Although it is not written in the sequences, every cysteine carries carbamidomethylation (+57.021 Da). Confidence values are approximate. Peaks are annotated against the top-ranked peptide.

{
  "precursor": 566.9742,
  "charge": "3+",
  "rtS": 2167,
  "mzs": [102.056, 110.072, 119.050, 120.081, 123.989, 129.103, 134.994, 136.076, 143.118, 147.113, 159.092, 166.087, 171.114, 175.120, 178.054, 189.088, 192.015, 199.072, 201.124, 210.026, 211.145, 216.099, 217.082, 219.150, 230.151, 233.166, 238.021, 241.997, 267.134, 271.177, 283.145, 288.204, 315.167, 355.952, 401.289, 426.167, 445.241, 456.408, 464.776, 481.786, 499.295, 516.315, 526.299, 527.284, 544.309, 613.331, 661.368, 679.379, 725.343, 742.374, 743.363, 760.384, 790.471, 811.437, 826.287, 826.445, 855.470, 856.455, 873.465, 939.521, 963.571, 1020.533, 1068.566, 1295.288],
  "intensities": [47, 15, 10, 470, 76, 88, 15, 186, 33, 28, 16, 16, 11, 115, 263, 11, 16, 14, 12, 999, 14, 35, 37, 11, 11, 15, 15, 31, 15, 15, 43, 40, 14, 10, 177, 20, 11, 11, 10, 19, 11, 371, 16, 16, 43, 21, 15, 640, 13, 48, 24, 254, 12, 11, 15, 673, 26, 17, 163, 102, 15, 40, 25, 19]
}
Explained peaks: y1 175.120; y2 288.204; y3 401.289; y4 516.315; y5 679.379; y6 826.445; y7 939.521; y8 1068.566; b2 230.151; b4 445.241; b5 544.309; b7 760.384; b8 873.465; b9 1020.533; y2-NH3 271.177; y4-NH3 499.295; y5-H2O 661.368; b5-H2O 526.299; b5-NH3 527.284; b6-H2O 613.331; b7-H2O 742.374; b7-NH3 743.363; b8-H2O 855.470; b8-NH3 856.455; SE-CO internal 189.088; SE-H2O internal 199.072; TN internal 216.099; SE internal 217.082; TNV internal 315.167; FYD internal 426.167; E immonium 102.056; F immonium 120.081; Y immonium 136.076
Potential peptides:
- TKTNVSEIFYDLIR (confidence 0.99)
Calculated mass: 1697.8988 Da
Matched intensity: 66%
From protein: RAP1A, member of RAS oncogene family (ACA1_215900, L8GR43)
Location: 99-112

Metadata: The sample was sourced from Acanthamoeba castellanii str. Neff. Sample details: strain: Neff; material: purified mature cyst walls. Enzyme used for proteolysis: trypsin.